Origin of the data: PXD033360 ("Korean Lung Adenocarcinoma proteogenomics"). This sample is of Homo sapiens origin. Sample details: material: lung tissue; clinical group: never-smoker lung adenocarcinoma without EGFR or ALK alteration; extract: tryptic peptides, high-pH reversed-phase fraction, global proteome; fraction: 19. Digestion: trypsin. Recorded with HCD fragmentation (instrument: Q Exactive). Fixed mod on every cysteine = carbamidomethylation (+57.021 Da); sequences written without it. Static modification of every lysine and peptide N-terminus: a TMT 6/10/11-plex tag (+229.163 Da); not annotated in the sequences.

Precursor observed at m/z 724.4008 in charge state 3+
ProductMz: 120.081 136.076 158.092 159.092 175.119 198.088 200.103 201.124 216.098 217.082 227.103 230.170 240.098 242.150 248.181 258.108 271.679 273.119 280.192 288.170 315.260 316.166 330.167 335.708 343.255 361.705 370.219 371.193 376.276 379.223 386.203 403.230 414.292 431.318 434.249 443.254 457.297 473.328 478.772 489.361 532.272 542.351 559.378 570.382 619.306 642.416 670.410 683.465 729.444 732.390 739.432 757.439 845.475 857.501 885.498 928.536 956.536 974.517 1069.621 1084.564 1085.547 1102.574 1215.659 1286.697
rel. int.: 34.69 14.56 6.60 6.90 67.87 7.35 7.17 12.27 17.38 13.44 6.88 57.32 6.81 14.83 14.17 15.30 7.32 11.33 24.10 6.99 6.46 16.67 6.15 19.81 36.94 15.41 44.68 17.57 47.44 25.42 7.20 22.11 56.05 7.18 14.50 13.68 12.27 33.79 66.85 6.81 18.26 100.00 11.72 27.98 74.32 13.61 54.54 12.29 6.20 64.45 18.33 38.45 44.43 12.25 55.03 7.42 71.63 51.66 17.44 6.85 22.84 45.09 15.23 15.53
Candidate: LAQQSQALQELISELDR (prob. 99%)
Modifications: only the fixed ones
Chemical formula: C90[13C]4H160N25[15N]O32
Calculated monoisotopic mass: 2170.1797 Da
Explained intensity: 71%
Bond coverage: 15 of 16
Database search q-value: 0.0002
Source protein: E3 ubiquitin-protein ligase TRIM21 (TRIM21, P19474)
Position in protein: 218-234
Organism: Homo sapiens
Annotated peaks:
158.092 → y1-17
175.119 → y1
198.088 → int. QS-18
200.103 → int. AQ
201.124 → int. IS
216.098 → int. QS
217.082 → int. SE
230.170 → whole tag
240.098 → int. QE-18
242.150 → int. LQ
258.108 → int. QE
273.119 → y2-17
315.260 → a1
330.167 → int. ISE
343.255 → b1
371.193 → int. LQE
386.203 → y3-17
403.230 → y3
414.292 → b2
443.254 → int. ELIS
532.272 → y4
542.351 → b3
619.306 → y5
642.416 → a4
670.410 → b4
729.444 → a5
732.390 → y6
739.432 → b5-18
757.439 → b5
845.475 → y7
857.501 → a6
885.498 → b6
928.536 → a7
956.536 → b7
974.517 → y8
1069.621 → b8
1084.564 → y9-18
1085.547 → y9-17
1102.574 → y9
1215.659 → y10
1286.697 → y11